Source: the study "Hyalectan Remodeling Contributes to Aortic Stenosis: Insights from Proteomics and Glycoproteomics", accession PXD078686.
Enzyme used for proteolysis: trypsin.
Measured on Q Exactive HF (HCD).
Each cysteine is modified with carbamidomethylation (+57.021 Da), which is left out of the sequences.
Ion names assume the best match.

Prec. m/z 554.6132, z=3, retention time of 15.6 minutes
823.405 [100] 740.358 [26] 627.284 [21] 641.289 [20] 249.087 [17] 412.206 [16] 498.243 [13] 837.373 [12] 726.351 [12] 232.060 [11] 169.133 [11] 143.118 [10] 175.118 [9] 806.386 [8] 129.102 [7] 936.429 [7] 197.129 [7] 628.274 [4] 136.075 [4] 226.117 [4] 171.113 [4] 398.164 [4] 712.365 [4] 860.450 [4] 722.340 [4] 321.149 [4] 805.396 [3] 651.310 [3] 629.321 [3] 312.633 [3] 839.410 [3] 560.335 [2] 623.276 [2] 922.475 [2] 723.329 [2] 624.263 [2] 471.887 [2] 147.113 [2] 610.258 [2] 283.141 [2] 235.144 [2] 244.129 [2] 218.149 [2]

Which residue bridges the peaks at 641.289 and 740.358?
Gap 99.069: valine (V), residue mass 99.068.

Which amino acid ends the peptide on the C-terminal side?
R (arginine).

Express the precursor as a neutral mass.
Using (m/z − 1.00728) × 3, the mass is 1660.818 Da.

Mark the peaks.
y7 (823.405) | b7 (740.358) | y5 (627.284) | b6 (641.289) | y7++ (412.206) | y4 (498.243) | y6 (726.351) | int(VP-CO) (169.133) | y1 (175.118) | y7-NH3 (806.386) | int(VP) (197.129) | b2-H2O (226.117) | b4-H2O (398.164) | a7 (712.365) | b7-H2O (722.340) | b6++ (321.149) | y7-H2O (805.396) | b6-NH3++ (312.633) | b6-H2O (623.276) | y8 (922.475) | b7-NH3 (723.329) | b6-NH3 (624.263) | y5-NH3 (610.258) | int(GPQ) (283.141) | b2 (244.129)

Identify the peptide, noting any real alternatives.
DKDGPQVVPVEGHER
Estimated probability: 98%

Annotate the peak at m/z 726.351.
The signal at m/z 726.351 corresponds to y6, namely the last 6 residues (VEGHER), charge 1+.

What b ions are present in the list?
b2, b6 and b7.

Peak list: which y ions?
y1, y4, y5, y6, y7 and y8.

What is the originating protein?
Tenascin-X (TNXB, P22105), residues 1710 to 1724.